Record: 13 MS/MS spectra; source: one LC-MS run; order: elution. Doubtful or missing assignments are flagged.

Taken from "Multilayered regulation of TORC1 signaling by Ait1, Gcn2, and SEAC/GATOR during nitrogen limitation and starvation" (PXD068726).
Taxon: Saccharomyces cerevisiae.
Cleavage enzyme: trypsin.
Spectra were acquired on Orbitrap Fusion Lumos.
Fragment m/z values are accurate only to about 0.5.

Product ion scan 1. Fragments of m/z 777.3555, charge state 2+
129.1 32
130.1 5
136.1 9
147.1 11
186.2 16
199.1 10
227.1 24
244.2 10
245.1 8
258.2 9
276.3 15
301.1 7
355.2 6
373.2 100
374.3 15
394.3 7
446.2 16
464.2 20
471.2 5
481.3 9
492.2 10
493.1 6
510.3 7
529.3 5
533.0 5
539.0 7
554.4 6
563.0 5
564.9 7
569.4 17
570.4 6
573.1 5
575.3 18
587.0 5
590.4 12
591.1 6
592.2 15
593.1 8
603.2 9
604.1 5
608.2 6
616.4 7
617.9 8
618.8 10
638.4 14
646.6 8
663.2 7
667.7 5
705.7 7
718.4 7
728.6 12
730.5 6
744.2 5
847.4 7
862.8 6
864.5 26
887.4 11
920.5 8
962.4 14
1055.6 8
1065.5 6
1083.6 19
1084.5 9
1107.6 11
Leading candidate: YGKDQPES[Phospho]PVPEK (0.99)
Error: +9.9 ppm
Measured neutral mass: 1552.696 Da
Peak identities: {"y3": 373.2, "y1-H2O": 129.1, "y8-H3PO4": 864.5, "b4": 464.2, "b10-H3PO4": 1083.6, "b5-NH3": 575.3, "y5": 569.4, "b4-H2O": 446.2, "b5": 592.2, "y3 M+1": 374.3, "y2": 276.3, "y6-H3PO4": 638.4, "y8": 962.4, "prec-H3PO4^2+": 728.6, "b8-H3PO4": 887.4, "y1": 147.1, "y10-H3PO4": 1107.6, "y2-H2O": 258.2, "b10-H3PO4 M+1": 1084.5, "y10^2+": 603.2, "b5 M+1": 593.1, "y7-H2O": 847.4, "y6-H2O": 718.4, "y3-H2O": 355.2, "y10-H3PO4^2+": 554.4, "b9-NH3": 1065.5, "y5 M+1": 570.4}

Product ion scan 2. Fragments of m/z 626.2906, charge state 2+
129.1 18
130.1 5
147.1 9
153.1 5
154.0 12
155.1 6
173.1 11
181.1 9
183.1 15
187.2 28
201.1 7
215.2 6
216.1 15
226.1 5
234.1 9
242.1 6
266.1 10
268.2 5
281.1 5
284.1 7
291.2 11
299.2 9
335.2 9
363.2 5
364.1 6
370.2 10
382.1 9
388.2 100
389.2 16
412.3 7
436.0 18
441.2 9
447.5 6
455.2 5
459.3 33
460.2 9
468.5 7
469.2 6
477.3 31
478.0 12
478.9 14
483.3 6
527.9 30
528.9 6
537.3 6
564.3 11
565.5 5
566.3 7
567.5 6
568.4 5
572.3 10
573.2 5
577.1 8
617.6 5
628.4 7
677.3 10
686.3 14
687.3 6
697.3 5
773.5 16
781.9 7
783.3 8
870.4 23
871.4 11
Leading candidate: EAT[Phospho]PSNIAPGSK (0.99)
Error: +9.8 ppm
Measured neutral mass: 1250.567 Da
Peak identities: {"y4": 388.2, "y5": 459.3, "y10-H3PO4^2+": 477.3, "y9": 870.4, "y1-H2O": 129.1, "y9^2+": 436.0, "y4 M+1": 389.2, "y8": 773.5, "b2-H2O": 183.1, "y2-H2O": 216.1, "y7": 686.3, "a2": 173.1, "y9 M+1": 871.4, "y3": 291.2, "y6": 572.3, "y4-H2O": 370.2, "y1": 147.1, "y2": 234.1, "y5-H2O": 441.2, "y5 M+1": 460.2, "b3": 382.1, "b2": 201.1, "b3-H3PO4": 284.1, "b3-H2O": 364.1, "y7 M+1": 687.3, "y6 M+1": 573.2}

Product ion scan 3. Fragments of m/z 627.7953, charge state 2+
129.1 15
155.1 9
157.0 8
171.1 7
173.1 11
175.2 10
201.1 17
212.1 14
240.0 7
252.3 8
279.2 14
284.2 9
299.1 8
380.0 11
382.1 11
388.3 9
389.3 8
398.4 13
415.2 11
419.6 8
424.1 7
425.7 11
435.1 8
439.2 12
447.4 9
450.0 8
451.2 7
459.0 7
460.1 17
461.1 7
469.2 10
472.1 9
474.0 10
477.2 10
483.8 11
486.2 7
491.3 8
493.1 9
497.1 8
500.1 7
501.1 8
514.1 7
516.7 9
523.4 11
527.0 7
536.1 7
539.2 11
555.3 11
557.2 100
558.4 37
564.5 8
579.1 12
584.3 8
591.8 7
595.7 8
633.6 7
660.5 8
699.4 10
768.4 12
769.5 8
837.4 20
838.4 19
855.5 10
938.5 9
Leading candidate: LSTSS[Phospho]AAPPTSR (0.75) or LSTS[Phospho]SAAPPTSR (0.10) or LST[Phospho]SSAAPPTSR (0.10)
Measured neutral mass: 1253.576 Da
Peak identities, assuming the first: {"y5": 557.2, "y4": 460.1, "b2": 201.1, "y8-H3PO4": 768.4, "prec-H3PO4^2+": 579.1, "a2": 173.1, "y1": 175.2, "y9-H3PO4": 855.5, "y9^2+": 477.2, "y7": 699.4, "b3-H2O": 284.2, "y1-H2O": 157.0, "y8-H3PO4 M+1": 769.5}

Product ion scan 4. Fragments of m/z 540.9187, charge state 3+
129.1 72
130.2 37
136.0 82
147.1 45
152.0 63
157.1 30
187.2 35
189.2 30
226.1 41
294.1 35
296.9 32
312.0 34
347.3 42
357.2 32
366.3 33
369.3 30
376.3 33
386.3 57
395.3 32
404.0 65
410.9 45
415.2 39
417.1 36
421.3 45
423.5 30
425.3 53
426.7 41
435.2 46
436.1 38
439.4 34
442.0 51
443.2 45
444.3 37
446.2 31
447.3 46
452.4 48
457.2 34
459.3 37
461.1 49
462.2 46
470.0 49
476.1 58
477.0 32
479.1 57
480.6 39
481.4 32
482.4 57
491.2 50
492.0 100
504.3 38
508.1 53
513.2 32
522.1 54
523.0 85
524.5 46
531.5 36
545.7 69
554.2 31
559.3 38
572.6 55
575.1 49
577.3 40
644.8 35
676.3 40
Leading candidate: KFSVS[Phospho]SNDSQNSLK (0.45) or KFSVSS[Phospho]NDSQNSLK (0.40) or KFS[Phospho]VSSNDSQNSLK (0.05)
Measured neutral mass: 1619.734 Da
Peak identities, assuming the first: {"y4": 461.1, "y1": 147.1, "y3": 347.3, "y6": 676.3}

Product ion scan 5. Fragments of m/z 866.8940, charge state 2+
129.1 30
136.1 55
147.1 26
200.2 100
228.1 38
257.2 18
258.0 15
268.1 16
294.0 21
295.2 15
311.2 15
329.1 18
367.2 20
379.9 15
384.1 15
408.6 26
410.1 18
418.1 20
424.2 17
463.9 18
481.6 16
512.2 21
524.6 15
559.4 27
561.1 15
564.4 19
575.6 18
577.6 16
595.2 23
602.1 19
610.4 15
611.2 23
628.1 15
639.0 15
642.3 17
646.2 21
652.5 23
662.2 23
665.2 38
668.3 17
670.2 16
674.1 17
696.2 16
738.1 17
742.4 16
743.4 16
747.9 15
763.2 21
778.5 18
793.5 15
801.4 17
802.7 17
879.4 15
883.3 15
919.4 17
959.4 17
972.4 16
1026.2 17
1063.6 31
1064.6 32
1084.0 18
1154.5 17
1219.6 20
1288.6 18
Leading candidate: NITSSS[Phospho]PSTITNESSK (0.70) or NITSS[Phospho]SPSTITNESSK (0.20) or NITS[Phospho]SSPSTITNESSK (0.05)
Measured neutral mass: 1731.773 Da
Peak identities, assuming the first: {"a2": 200.2, "y6": 665.2, "b2": 228.1, "y10": 1063.6, "y1-H2O": 129.1, "y1": 147.1, "y12-H3PO4": 1219.6, "y5": 564.4, "y7": 778.5, "b3": 329.1, "a6": 642.3, "b6": 670.2, "y8": 879.4, "b3-H2O": 311.2}

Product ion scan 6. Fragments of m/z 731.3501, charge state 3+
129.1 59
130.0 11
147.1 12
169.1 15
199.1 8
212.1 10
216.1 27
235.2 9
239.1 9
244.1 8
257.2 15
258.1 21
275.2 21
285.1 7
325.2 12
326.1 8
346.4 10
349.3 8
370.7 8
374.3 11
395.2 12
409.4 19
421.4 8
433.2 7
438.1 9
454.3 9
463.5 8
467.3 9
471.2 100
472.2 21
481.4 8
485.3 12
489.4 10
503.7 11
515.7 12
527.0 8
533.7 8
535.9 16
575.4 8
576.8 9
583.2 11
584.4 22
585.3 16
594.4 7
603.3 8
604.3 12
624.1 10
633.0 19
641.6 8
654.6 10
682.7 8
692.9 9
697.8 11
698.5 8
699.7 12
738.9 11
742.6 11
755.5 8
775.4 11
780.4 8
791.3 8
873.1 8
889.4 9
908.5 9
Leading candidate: SKS[Phospho]AEPHVNSS[Phospho]PNLIPVQK (0.80) or SKS[Phospho]AEPHVNS[Phospho]SPNLIPVQK (0.10)
Measured neutral mass: 2191.028 Da
Peak identities, assuming the first: {"y4": 471.2, "y1-H2O": 129.1, "b2": 216.1, "y5": 584.4, "y2": 275.2, "y4 M+1": 472.2, "y2-H2O": 257.2, "b9^2+": 515.7, "b5-H3PO4": 485.3, "y1": 147.1, "y3": 374.3, "b5": 583.2, "y9-H3PO4^2+": 489.4, "b4 or y4-NH3": 454.3, "y8": 908.5, "y6^2+": 349.3, "b2-NH3": 199.1, "b3-H3PO4": 285.1}

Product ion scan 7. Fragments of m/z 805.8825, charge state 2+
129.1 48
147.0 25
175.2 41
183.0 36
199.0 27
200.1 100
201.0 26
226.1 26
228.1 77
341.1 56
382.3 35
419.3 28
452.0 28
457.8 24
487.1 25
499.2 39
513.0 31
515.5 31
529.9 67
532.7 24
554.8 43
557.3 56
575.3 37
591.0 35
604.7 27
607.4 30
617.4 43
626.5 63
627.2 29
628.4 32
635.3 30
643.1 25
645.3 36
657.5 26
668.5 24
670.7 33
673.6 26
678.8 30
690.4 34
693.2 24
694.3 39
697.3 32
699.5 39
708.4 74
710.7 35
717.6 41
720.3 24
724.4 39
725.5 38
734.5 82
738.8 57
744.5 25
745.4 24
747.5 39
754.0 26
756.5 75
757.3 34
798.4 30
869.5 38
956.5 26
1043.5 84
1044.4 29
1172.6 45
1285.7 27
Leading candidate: NLLESSATAS[Phospho]PSPTR (0.85) or NLLESSATASPS[Phospho]PTR (0.10)
Error: +9.7 ppm
Measured neutral mass: 1609.750 Da
Peak identities, assuming the first: {"a2": 200.1, "y11-H3PO4": 1043.5, "b2": 228.1, "b3": 341.1, "y5 or b5": 557.3, "y12-H3PO4": 1172.6, "y1": 175.2, "y6": 724.4, "y9-H3PO4 or b9-H2O": 869.5, "y7-H3PO4 or b7-H2O": 697.3, "y8-H3PO4": 798.4, "y11-H3PO4 M+1": 1044.4, "b6-NH3": 627.2, "y13-H3PO4": 1285.7, "y10-H3PO4 or b10-H3PO4": 956.5}

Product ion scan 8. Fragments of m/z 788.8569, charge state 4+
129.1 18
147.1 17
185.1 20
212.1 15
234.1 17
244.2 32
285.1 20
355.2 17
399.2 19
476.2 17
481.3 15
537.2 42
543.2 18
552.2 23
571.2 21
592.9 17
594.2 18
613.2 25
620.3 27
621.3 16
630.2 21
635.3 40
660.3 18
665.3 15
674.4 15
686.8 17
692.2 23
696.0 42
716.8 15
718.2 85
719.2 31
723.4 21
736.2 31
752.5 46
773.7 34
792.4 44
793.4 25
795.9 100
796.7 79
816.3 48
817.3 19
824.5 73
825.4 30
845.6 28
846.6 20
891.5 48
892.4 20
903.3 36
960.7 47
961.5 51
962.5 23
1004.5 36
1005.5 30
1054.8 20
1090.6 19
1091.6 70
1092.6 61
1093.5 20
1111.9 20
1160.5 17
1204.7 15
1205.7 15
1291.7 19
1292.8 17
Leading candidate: S[Phospho]RES[Phospho]ITPNGMDDVSISNVEHPRPTEPK (0.80) or S[Phospho]RESIT[Phospho]PNGMDDVSISNVEHPRPTEPK (0.15)
Measured neutral mass: 3151.398 Da
Peak identities, assuming the first: {"y14^2+": 795.9, "y7": 824.5, "y8": 961.5, "b6-H2O or b14-H2O^2+": 816.3, "y17^2+": 960.7, "y13^2+": 752.5, "y12^2+": 696.0, "b5-H3PO4": 635.3, "b9-H3PO4": 1004.5, "y16^2+": 903.3, "y2": 244.2, "b9-H3PO4 M+1": 1005.5, "y15^2+": 845.6, "b4": 620.3, "y8 M+1": 962.5, "y5": 571.2, "y19^2+": 1054.8, "y20^2+": 1111.9, "b22^2+": 1291.7, "y9": 1090.6, "y1-H2O": 129.1, "y1": 147.1, "y21^2+": 1160.5, "b3-H3PO4 or y3-H2O": 355.2, "y8^2+": 481.3, "b21-H2O^2+": 1204.7}

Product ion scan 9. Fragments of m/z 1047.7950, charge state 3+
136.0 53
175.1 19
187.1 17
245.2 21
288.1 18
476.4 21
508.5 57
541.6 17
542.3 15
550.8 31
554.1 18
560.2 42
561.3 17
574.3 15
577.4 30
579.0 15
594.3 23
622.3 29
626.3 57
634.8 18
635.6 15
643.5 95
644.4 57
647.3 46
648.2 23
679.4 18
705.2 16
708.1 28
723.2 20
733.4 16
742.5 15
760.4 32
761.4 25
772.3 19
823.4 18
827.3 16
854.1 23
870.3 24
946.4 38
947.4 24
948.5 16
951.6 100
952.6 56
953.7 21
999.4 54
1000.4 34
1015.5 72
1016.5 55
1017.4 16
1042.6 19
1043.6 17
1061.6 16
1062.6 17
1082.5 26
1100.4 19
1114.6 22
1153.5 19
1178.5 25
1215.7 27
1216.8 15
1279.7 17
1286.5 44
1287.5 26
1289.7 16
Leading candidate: MGEYNDLQPSSSSNNNNNNDGELSGTNLR (0.90)
Error: +9.4 ppm
Measured neutral mass: 3140.363 Da
Peak identities: {"imm(Y)": 136.0, "y6": 647.3, "y5": 560.2, "y9": 946.4, "y7": 760.4, "y9 M+1": 947.4, "b16^2+": 870.3, "y6 M+1": 648.2, "y1": 175.1, "b7": 823.4, "y2": 288.1, "y5 M+1": 561.3, "y10": 1061.6, "y12": 1289.7, "y5-H2O": 542.3}

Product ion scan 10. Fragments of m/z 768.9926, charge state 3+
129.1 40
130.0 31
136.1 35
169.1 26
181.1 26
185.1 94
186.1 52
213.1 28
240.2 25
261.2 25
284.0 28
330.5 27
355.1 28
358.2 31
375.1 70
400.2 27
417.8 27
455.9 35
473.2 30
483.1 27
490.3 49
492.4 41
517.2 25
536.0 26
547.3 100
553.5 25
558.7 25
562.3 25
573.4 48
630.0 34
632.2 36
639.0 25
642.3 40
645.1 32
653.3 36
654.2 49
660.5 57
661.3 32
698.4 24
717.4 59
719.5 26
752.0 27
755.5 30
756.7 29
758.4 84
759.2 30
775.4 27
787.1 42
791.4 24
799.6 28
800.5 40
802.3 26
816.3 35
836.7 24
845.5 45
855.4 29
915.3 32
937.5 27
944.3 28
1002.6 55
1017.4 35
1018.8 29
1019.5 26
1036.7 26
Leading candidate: RSSS[Phospho]FLGQGDSTSDFYDNNK (0.35) or RSS[Phospho]SFLGQGDSTSDFYDNNK (0.30) or RS[Phospho]SSFLGQGDSTSDFYDNNK (0.30)
Measured neutral mass: 2303.956 Da
Peak identities, assuming the first: {"b5-H3PO4": 547.3, "b6": 758.4, "y3": 375.1, "b7-H3PO4": 717.4, "y8": 1002.6, "y4": 490.3, "b8-H3PO4": 845.5, "y6": 800.5, "a1 or y1-H2O": 129.1, "y5": 653.3, "imm(Y)": 136.1, "y7": 915.3, "b5": 645.1, "b6 M+1": 759.2, "y4-NH3": 473.2, "b4-H3PO4": 400.2, "b10^2+": 558.7, "y2": 261.2}

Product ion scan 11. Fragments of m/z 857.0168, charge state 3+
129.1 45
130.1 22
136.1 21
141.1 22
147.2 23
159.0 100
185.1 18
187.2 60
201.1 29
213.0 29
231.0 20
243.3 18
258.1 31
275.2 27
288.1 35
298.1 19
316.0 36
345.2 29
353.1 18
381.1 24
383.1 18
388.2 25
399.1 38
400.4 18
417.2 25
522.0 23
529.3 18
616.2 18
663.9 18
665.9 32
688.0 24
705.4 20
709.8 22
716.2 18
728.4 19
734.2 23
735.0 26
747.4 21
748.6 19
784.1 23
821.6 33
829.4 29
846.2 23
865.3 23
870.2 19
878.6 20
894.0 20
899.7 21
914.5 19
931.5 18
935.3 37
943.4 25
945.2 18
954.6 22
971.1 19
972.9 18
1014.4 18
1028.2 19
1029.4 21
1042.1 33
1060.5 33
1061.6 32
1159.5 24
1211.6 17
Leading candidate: DAETADIGDQS[Phospho]EVES[Phospho]DTEELKK (0.85) or DAETADIGDQS[Phospho]EVESDT[Phospho]EELKK (0.10)
Error: +9.5 ppm
Measured neutral mass: 2568.029 Da
Peak identities, assuming the first: {"a2": 159.0, "b2": 187.2, "y1-H2O": 129.1, "b4-H2O": 399.1, "y16-H3PO4^2+": 935.3, "b3": 316.0, "a3": 288.1, "y9-H3PO4": 1060.5, "y2": 275.2, "y3": 388.2, "b4": 417.2, "y10-H3PO4": 1159.5, "y1": 147.2, "y8": 1029.4, "y6": 747.4, "y15-H3PO4^2+": 878.6, "b3-H2O": 298.1, "y18-H3PO4^2+": 1028.2, "y12-H3PO4^2+": 728.4, "y8-H3PO4": 931.5, "b7": 716.2}

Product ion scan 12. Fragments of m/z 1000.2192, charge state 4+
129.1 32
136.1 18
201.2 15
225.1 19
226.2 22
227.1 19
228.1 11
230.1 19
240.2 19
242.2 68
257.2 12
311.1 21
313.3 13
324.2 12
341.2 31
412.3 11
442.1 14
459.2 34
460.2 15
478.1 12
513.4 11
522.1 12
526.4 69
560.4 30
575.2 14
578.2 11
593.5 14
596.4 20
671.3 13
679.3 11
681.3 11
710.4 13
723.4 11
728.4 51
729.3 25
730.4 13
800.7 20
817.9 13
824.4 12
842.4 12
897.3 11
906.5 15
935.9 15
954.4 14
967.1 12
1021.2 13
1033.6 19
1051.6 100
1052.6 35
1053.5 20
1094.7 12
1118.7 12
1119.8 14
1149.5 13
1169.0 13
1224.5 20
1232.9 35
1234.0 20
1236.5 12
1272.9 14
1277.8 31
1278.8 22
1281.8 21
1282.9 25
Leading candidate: IQVATTTYEDNVTPQTDDNFVSNS[Phospho]PEPPEPATPSKK (0.70) or IQVATTTYEDNVTPQTDDNFVS[Phospho]NSPEPPEPATPSKK (0.20)
Measured neutral mass: 3996.848 Da
Peak identities, assuming the first: {"y10": 1051.6, "y10^2+": 526.4, "b2": 242.2, "y7": 728.4, "y10 M+1": 1052.6, "y22^2+": 1232.9, "y4": 459.2, "y1-H2O": 129.1, "b3": 341.2, "y12 or b23^2+": 1277.8, "y5": 560.4, "y7 M+1": 729.3, "y23^2+": 1281.8, "b6-H2O": 596.4, "y10-H2O": 1033.6, "b2-NH3": 225.1, "imm(Y)": 136.1, "a3": 313.3, "y21^2+": 1169.0, "b11": 1236.5, "y9^2+": 478.1, "y20^2+ or b20-H2O^2+": 1118.7, "y2-H2O or b5^2+": 257.2, "b4": 412.3, "b5": 513.4}

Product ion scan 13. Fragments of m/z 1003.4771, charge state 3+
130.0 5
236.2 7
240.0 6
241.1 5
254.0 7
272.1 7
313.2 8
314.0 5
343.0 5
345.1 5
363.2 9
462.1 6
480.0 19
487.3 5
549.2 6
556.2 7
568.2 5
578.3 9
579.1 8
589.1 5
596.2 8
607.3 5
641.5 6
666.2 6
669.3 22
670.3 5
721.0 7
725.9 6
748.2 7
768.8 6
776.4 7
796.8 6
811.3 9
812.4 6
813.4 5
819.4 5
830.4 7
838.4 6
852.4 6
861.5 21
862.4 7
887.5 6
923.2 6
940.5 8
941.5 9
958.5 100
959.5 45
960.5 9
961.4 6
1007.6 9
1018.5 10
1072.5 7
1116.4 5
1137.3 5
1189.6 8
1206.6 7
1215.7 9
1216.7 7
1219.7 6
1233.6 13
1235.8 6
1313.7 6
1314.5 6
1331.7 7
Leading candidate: TRTQSIS[Phospho]FDNTPSSTSFIPPTNSVSEK (0.35) or TRTQS[Phospho]ISFDNTPSSTSFIPPTNSVSEK (0.35) or T[Phospho]RTQSISFDNTPSSTSFIPPTNSVSEK (0.10) or TRT[Phospho]QSISFDNTPSSTSFIPPTNSVSEK (0.05)
Measured neutral mass: 3007.409 Da
Peak identities, assuming the first: {"y9": 958.5, "y9 M+1": 959.5, "b6-H2O": 669.3, "y8": 861.5, "y9^2+": 480.0, "b11-H3PO4": 1233.6, "b9-H3PO4": 1018.5, "y9-NH3": 941.5, "y3": 363.2, "y9-H2O": 940.5, "b5-H2O": 556.2, "y8 M+1": 862.4, "b11": 1331.7, "y5": 549.2, "b15^2+": 852.4, "b9": 1116.4, "y3-H2O": 345.1, "b4": 487.3}